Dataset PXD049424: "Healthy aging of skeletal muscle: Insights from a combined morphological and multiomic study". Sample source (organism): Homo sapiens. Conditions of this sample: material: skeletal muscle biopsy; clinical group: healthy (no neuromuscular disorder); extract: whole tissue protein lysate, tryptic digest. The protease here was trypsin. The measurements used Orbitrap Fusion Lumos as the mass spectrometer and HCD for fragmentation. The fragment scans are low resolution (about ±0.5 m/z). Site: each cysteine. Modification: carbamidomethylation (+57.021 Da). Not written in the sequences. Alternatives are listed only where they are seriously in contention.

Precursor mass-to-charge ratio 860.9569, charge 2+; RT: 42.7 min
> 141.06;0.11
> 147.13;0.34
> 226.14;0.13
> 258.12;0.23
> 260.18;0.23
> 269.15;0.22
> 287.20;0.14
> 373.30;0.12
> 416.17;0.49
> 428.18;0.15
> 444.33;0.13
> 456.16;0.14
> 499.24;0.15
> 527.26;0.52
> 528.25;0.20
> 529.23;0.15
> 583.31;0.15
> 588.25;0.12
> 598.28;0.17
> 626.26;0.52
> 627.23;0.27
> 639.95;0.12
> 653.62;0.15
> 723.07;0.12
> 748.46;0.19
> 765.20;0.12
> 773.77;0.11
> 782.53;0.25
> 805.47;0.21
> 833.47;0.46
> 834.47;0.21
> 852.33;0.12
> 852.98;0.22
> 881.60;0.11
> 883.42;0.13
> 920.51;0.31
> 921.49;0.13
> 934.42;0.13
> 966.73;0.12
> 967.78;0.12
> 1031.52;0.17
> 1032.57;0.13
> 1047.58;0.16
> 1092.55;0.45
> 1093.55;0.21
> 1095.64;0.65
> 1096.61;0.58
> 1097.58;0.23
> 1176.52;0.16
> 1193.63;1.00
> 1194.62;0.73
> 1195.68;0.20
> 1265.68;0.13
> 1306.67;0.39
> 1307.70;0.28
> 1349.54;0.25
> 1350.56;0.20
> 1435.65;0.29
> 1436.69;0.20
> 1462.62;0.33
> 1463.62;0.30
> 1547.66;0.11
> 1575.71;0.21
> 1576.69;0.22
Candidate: GTCHAVPDTPQILLAK [0.99]
PTMs: only the fixed ones; Matched intensity: 25%; Bond coverage: 7 of 15; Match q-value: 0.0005; Taxon: Homo sapiens; Measured neutral mass: 1719.899 Da; Order taken from the database: G1-H4, P7-D8, P10-I12, L13-A15
Assigned peaks: 141.06 b2-H2O; 147.13 y1; 428.18 a4; 444.33 y4; 456.16 b4; 499.24 a5; 527.26 b5; 528.25 b5 iso1; 598.28 a6; 626.26 b6; 627.23 b6 iso1; 782.53 y7; 883.42 y8; 1095.64 y10; 1265.68 y12